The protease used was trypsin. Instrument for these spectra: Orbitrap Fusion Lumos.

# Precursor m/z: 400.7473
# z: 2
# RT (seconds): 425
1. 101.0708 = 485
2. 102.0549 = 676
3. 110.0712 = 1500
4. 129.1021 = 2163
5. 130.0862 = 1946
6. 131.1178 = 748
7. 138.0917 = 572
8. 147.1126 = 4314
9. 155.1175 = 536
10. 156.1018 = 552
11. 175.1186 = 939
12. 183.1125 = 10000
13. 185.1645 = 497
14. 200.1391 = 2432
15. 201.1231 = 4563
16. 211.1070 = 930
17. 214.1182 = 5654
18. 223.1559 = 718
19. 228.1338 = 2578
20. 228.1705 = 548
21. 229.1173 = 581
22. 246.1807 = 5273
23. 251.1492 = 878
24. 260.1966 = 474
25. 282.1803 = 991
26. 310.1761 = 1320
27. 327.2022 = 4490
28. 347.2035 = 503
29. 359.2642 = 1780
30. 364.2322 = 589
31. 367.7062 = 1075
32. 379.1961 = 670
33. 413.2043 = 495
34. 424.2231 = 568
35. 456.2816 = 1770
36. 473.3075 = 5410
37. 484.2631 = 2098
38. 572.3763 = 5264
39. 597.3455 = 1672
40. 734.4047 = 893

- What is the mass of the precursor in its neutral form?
  799.480 Da, where the mass equals 2 times (m/z − 1.00728).

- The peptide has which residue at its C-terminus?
  Lysine (K)

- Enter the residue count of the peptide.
  It has 7 residues.

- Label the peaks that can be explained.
  a1 (102.0549), y1-H2O (129.1021), y1-NH3 (130.0862), y1 (147.1126), internal NI-CO (200.1391), a2 (201.1231), b2-H2O (211.1070), internal VN (214.1182), internal NI (228.1338), y2-H2O (228.1705), b2 (229.1173), y2 (246.1807), b3-H2O (310.1761), internal VNI (327.2022), y3 (359.2642), b4-H2O (424.2231), y4-NH3 (456.2816), y4 (473.3075), y5 (572.3763)

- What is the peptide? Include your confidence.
  EVVNIVK
Estimated confidence: very strong

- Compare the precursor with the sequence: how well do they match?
  Calculation gives m/z 400.7475, hence an error of -0.4 ppm.

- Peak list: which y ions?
  y1, y2, y3, y4 and y5.